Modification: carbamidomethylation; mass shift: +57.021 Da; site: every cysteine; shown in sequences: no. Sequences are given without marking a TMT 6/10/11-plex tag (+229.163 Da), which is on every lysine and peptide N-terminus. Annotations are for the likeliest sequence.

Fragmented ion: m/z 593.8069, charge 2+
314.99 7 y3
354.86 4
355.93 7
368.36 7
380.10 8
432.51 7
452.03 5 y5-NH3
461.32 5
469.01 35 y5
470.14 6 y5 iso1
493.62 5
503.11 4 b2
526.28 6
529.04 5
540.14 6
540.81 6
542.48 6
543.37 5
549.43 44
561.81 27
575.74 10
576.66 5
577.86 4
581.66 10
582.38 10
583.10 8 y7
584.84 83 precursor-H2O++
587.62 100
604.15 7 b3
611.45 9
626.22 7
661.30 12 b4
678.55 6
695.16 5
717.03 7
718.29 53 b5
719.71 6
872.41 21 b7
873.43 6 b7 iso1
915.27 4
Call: SWTGGPGPQA (0.95)
Molecular formula: C50[13C]4H80N13[15N]O16
Precursor mass error: +0.9 ppm
Intensity explained: 43%
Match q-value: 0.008

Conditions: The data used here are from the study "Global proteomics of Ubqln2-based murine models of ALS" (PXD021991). Species in the dataset: Homo sapiens and Mus musculus. Sample conditions: material: hippocampus; tmt channels: Ubqln2 knockout and wild type littermates mixed; method: TMT10-plex SPS-MS3, Orbitrap Fusion; fraction: 5. The peptides result from digestion with trypsin. Fragmented by CID. MS2 resolution: low (0.5 m/z tolerance).